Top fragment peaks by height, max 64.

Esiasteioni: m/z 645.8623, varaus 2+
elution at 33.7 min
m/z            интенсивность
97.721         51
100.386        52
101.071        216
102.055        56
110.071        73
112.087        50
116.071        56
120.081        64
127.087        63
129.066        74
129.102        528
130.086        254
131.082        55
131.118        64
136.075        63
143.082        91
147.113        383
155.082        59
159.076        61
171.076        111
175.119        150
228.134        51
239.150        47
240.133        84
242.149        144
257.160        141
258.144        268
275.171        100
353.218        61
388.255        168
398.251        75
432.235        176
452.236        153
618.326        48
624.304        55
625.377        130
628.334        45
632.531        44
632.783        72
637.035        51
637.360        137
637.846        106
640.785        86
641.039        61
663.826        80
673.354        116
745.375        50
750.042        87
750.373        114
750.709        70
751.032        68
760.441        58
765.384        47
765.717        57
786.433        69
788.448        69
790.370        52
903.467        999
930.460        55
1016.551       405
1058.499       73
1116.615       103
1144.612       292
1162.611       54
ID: LQRVQYDLQK - 99%
Mods: none | Formula: C57H95N17O17 | Share of listed intensity explained: 60% | Cleavages seen: 7 of 9 | Protein: Desmoplakin (DSP, P15924) | Location: 1507-1516 | Residues whose order the peaks leave open: L1-Q2, V4-Q5
Assigned peaks: 101.071 -> immonium Q, 112.087 -> immonium R-NH3, 129.102 -> y1-H2O, 130.086 -> y1-NH3, 136.075 -> immonium Y, 147.113 -> y1, 228.134 -> internal VQ, 242.149 -> b2, 257.160 -> y2-H2O, 258.144 -> y2-NH3, 275.171 -> y2, 388.255 -> y3, 398.251 -> b3, 452.236 -> b7^2, 625.377 -> b5, 760.441 -> a6, 788.448 -> b6, 903.467 -> b7, 1016.551 -> b8, 1116.615 -> a9, 1144.612 -> b9

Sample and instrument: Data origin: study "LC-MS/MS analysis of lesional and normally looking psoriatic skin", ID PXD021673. Biological source: Homo sapiens. Conditions of this sample: material: healthy skin; clinical group: healthy volunteer. enzyme=trypsin. The spectra come from Q Exactive, and fragmentation was by HCD.